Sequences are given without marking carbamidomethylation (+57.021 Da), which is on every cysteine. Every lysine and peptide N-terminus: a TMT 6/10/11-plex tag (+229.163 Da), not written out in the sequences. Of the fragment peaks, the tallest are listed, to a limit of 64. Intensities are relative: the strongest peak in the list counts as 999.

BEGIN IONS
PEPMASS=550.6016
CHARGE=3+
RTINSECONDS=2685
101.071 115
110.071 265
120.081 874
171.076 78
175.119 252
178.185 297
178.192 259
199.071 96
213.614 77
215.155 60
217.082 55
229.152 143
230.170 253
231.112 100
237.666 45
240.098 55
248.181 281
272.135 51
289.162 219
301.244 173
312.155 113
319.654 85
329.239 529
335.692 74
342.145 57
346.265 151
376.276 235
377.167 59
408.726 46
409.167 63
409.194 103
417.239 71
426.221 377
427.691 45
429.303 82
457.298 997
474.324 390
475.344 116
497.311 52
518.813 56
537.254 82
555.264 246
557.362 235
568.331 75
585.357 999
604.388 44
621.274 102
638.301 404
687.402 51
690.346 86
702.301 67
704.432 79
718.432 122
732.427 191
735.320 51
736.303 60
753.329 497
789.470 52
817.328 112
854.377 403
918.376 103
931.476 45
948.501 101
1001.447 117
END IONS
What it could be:
1. VQQFTDM[Oxidation]EHNR 0.99
PTMs: oxidation on M7
Monoisotopic mass: 1648.7830 Da
Error: -0.0 ppm
Intensity explained: 71%
Bond coverage: 10 of 10
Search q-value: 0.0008
Source protein: Fatty acid synthase (FASN, P49327)
Protein positions: 2372-2382
Taxon: Homo sapiens
Measured neutral mass: 1648.783 Da
Residues whose order the peaks leave open: none
Matched peaks:
101.071  imm(Q)
110.071  imm(H)
120.081  imm(F)
175.119  y(1)
199.071  int TD-18
213.614  y(3)(2+)
217.082  int TD
230.170  tag ion
272.135  y(2)-17
289.162  y(2)
301.244  a(1)
329.239  b(1)
377.167  y(6)-64(2+)
409.167  y(6)(2+)
409.194  y(3)-17
426.221  y(3)
429.303  a(2)
457.298  b(2)
537.254  y(4)-18
555.264  y(4)
557.362  a(3)
568.331  b(3)-17
585.357  b(3)
638.301  y(5)-64
702.301  y(5)
704.432  a(4)
732.427  b(4)
753.329  y(6)-64
817.328  y(6)
854.377  y(7)-64
918.376  y(7)
931.476  b(6)-17
948.501  b(6)
1001.447  y(8)-64

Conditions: The sample material stems from Homo sapiens. Enzyme used for proteolysis: trypsin. Fragmentation was carried out by HCD, with Q Exactive as the instrument.